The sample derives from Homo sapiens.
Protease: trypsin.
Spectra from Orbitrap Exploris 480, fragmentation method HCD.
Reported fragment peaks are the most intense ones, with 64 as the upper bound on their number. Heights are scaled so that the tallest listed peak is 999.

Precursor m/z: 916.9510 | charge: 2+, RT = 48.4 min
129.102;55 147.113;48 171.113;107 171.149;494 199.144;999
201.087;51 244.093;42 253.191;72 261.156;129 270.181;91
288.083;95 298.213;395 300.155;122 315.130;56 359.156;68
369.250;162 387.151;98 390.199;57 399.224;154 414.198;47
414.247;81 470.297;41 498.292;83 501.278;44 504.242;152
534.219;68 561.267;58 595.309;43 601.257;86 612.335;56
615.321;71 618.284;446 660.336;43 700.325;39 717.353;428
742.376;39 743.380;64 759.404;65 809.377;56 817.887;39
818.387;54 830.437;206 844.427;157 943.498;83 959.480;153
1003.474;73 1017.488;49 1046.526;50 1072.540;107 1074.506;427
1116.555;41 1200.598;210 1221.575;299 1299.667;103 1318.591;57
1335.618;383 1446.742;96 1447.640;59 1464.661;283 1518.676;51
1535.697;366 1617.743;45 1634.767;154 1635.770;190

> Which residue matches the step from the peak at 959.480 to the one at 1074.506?
Difference 115.026, in line with aspartate (D) (residue mass 115.027).

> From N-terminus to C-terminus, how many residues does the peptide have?
It contains 16 residues.

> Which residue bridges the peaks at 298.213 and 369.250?
Difference 71.037, in line with alanine (A) (residue mass 71.037).

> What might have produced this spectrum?
VVVAENFDEIVNNENK
Confidence in the match: 99%

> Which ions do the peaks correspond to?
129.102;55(y1-18) 147.113;48(y1) 171.113;107(internal-VA) 171.149;494(a2) 199.144;999(b2)
201.087;51(internal-AE) 244.093;42(internal-EN) 253.191;72(?) 261.156;129(y2) 270.181;91(internal-VVA)
288.083;95(?) 298.213;395(b3) 300.155;122(internal-VAE) 315.130;56(internal-AEN) 359.156;68(?)
369.250;162(b4) 387.151;98(?) 390.199;57(y3) 399.224;154(internal-VVAE) 414.198;47(internal-VAEN)
414.247;81(?) 470.297;41(a5) 498.292;83(b5) 501.278;44(?) 504.242;152(y4)
534.219;68(?) 561.267;58(?) 595.309;43(b6-17) 601.257;86(y5-17) 612.335;56(b6)
615.321;71(?) 618.284;446(y5) 660.336;43(?) 700.325;39(y6-17) 717.353;428(y6)
742.376;39(b7-17) 743.380;64(?) 759.404;65(b7) 809.377;56(y14-17(2+)) 817.887;39(y14(2+))
818.387;54(y14(2+) isotope) 830.437;206(y7) 844.427;157(?) 943.498;83(?) 959.480;153(y8)
1003.474;73(b9) 1017.488;49(?) 1046.526;50(?) 1072.540;107(?) 1074.506;427(y9)
1116.555;41(b10) 1200.598;210(?) 1221.575;299(y10) 1299.667;103(?) 1318.591;57(y11-17)
1335.618;383(y11) 1446.742;96(?) 1447.640;59(y12-17) 1464.661;283(y12) 1518.676;51(y13-17)
1535.697;366(y13) 1617.743;45(y14-17) 1634.767;154(y14) 1635.770;190(y14 isotope)
Apparently also in the isolation window: DDGVFVQEVTQNSPAAR (2+, m/z 916.94): b3 288.083; b4 387.151; y4 414.247; y5 501.278; b5 534.219; y6 615.321; y7 743.380; y8 844.427; y9 943.498; y10 1072.540; y11 1200.598; y12 1299.667; y13 1446.742